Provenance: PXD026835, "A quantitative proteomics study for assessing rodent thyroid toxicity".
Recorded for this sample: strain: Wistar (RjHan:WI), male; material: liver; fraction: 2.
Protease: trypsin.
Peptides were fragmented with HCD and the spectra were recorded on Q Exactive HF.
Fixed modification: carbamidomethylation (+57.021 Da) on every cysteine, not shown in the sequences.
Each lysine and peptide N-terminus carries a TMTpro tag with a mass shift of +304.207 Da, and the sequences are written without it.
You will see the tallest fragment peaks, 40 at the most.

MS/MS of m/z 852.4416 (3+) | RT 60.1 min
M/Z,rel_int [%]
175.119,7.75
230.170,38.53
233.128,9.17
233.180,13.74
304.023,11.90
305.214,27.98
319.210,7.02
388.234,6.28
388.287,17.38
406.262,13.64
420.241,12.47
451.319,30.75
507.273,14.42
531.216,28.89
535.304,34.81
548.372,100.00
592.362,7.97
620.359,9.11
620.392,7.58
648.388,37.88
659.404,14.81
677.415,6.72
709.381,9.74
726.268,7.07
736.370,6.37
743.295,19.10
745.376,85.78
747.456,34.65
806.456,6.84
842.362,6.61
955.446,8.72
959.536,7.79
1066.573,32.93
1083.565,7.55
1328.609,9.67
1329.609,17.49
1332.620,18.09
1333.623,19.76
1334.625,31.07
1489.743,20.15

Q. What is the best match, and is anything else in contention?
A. TEIVPDRDGSDPYEEPK
Confidence: 0.99

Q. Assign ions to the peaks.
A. y2 548.372; b11++ 745.376; b3 648.388; b2 535.304; b4 747.456; y6 1066.573; y1 451.319; whole tag 305.214; b11 1489.743; y3-H2O 659.404; b1 406.262; b6 959.536; a3 620.392; y4 806.456; y3 677.415; b11-H2O++ 736.370

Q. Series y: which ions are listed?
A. y1, y2, y3, y4 and y6.

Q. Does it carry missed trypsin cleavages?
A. The number of missed sites is 1: after R7.